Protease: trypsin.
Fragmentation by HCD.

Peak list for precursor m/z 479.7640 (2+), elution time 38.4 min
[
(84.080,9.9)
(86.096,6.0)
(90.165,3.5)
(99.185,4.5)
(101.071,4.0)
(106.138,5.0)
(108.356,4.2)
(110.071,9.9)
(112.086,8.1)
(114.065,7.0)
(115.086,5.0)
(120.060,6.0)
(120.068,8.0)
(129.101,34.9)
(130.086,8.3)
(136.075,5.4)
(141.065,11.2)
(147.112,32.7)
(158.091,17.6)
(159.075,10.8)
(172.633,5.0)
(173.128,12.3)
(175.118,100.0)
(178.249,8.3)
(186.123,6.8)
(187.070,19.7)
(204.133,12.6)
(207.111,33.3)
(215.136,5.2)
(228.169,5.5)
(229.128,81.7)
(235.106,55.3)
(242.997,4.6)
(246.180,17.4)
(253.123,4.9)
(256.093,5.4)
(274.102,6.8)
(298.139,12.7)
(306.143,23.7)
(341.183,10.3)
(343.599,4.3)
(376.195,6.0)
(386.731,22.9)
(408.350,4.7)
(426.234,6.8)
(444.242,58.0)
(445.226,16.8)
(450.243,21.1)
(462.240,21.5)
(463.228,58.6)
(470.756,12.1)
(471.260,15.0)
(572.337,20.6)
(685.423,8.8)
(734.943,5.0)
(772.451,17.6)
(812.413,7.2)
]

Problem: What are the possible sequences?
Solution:
1. ADSIKPAEK - 0.99

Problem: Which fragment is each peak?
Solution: 147.112 [y(1)], 444.242 [y(4)], 572.337 [y(5)], 685.423 [y(6)], 772.451 [y(7)], 386.731 [y(7)^2+], 187.070 [b(2)], 274.102 [b(3)], 812.413 [b(8)], 129.101 [y(1)-H2O], 130.086 [y(1)-NH3], 426.234 [y(4)-H2O], 256.093 [b(3)-H2O], 159.075 [a(2)], 470.756 [precursor-H2O^2+], 298.139 [internal PAE], 84.080 [K-NH3 immonium], 86.096 [L/I immonium]